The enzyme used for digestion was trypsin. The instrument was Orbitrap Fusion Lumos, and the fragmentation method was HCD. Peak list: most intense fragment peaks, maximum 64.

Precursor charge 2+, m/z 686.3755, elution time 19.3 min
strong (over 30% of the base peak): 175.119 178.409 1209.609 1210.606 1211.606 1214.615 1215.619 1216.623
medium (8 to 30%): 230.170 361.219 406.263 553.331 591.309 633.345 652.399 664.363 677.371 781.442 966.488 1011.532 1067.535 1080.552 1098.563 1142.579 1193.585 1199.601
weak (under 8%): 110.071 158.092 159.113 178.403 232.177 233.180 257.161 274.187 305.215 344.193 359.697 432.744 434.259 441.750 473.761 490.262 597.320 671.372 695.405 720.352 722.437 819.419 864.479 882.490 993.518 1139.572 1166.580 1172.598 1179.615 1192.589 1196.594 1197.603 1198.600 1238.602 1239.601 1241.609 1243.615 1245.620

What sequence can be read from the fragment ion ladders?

Precursor neutral mass is 1370.736 Da (m/z 686.3755, charge state 2+).

The y ladder begins at 19.018 (water plus a proton) and is read from the C-terminus:
y1 175.119: +156.101 = R
y2 274.187: +99.068 = V
y3 361.219: +87.032 = S
y4 490.262: +129.043 = E
y5 591.309: +101.047 = T
y6 720.352: +129.043 = E
y7 819.419: +99.067 = V
y8 966.488: +147.069 = F
Last y -> MH+ (whole peptide): 405.26 = T with the terminal +304.21

b ladder from the N-terminus, baseline proton = 1.007:
b1 406.263: +405.256 = T with the terminal +304.21
b2 553.331: +147.068 = F
b3 652.399: +99.068 = V
b4 781.442: +129.043 = E
b5 882.490: +101.048 = T
b6 1011.532: +129.042 = E
b7 1098.563: +87.031 = S
The gap from the last b ion to the whole peptide (MH+, less water) is 255.17, which corresponds to a gap consistent with R + V

The peptide in the match is [TMTpro]-TFVETESVR, at 1370.737 Da by calculation.

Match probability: 99%
Peak annotations:
  175.12 y1 +R
  274.19 y2 +V
  361.22 y3 +S
  490.26 y4 +E
  591.31 y5 +T
  720.35 y6 +E
  819.42 y7 +V
  966.49 y8 +F
  406.26 b1 +[TMTpro]-T
  553.33 b2 +F
  652.40 b3 +V
  781.44 b4 +E
  882.49 b5 +T
  1011.53 b6 +E
  1098.56 b7 +S
  158.09 y1-NH3
  257.16 y2-NH3
  344.19 y3-NH3
  864.48 b5-H2O
  993.52 b6-H2O
  1080.55 b7-H2O
  1179.62 b8-H2O
  677.37 prec-H2O^2
  305.22 tag ion